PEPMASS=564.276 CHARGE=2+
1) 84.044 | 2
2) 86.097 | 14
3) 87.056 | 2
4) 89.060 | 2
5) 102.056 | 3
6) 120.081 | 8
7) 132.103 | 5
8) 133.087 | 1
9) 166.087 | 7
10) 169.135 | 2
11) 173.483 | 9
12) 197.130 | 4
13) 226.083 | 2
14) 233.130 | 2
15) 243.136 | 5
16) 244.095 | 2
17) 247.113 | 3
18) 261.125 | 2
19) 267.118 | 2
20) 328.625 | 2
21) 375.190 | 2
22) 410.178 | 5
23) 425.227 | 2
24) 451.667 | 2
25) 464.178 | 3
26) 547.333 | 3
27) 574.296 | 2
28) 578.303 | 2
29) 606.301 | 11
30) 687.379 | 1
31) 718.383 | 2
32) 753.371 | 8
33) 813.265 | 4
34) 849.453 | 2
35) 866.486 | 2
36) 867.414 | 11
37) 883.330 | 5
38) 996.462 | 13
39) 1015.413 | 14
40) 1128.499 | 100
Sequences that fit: {"VM[+15.9949]YPVFNEL": "99%"}
Mods: oxidation on M2
Elemental formula: C53H78N10O15S
Intensity explained: 35%
Bonds covered: 6 of 8
Precursor neutral mass: 1126.537 Da
Fragment ions: 84.044 = imm. E-H2O, 86.097 = imm. L/I, 87.056 = imm. N, 102.056 = imm. E, 120.081 = imm. F, 132.103 = y(1), 243.136 = y(2)-H2O, 247.113 = b(2), 375.190 = y(3), 410.178 = b(3), 578.303 = a(5), 606.301 = b(5), 718.383 = y(6), 753.371 = b(6), 867.414 = b(7), 996.462 = b(8)

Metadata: The analysed material came from Homo sapiens. Data were acquired on peptides that had not been treated with a protease. Instrument = Orbitrap Fusion.